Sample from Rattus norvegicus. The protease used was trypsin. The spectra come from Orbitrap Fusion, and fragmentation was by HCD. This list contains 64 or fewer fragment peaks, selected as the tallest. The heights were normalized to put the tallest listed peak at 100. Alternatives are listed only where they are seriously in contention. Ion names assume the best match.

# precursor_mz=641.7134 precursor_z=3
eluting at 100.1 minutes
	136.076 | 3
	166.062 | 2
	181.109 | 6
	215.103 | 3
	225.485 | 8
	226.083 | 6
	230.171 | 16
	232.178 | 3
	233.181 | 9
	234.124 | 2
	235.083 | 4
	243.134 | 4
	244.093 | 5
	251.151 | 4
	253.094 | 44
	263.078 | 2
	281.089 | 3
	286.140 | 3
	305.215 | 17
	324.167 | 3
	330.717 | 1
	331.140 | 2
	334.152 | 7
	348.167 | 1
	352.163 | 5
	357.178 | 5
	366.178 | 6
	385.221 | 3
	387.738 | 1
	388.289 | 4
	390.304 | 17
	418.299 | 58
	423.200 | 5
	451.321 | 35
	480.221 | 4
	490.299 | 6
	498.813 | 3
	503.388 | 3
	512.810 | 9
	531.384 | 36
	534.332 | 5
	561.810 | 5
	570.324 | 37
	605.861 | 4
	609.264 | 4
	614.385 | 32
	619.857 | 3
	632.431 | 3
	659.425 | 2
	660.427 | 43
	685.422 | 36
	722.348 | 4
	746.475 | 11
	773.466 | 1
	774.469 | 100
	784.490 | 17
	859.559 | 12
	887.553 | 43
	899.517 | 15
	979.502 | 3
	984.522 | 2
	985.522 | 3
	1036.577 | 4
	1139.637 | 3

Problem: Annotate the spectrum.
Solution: 451.321: y(1) +K[TMTpro], 614.385: y(2) +Y, 685.422: y(3) +A, 784.490: y(4) +V, 899.517: y(5) +D, 1036.577: y(6) +H, 418.299: b(1) +[TMTpro]-I, 531.384: b(2) +I, 660.427: b(3) +E, 774.469: b(4) +N, 887.553: b(5) +L, 512.810: b(6)²⁺ +H, 1139.637: b(7) +D, 570.324: b(7)²⁺, 619.857: b(8)²⁺ +V, 561.810: b(7)-NH3²⁺, 390.304: a(1), 503.388: a(2), 632.431: a(3), 746.475: a(4), 859.559: a(5), 215.103: int(DV), 226.083: int(EN-H2O), 243.134: int(IE), 244.093: int(EN), 251.151: int(LH), 253.094: int(HD), 286.140: int(DVA), 352.163: int(HDV), 357.178: int(IEN), 366.178: int(LHD), 423.200: int(HDVA), 480.221: int(NLHD), 136.076: Imm-Y, 305.215: intact tag

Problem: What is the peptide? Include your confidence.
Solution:
* [TMTpro]-IIENLHDVAYK[TMTpro] [almost certain]

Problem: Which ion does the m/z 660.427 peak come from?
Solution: m/z 660.427 is identified as b(3), representing the first 3 residues (IIE), charge 1+.

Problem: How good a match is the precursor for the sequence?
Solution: That is an error of +3.2 ppm, since the calculated m/z is 641.7114.

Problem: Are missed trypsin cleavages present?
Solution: No site was missed.

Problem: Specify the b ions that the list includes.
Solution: b1, b2, b3, b4, b5, b6, b7 and b8.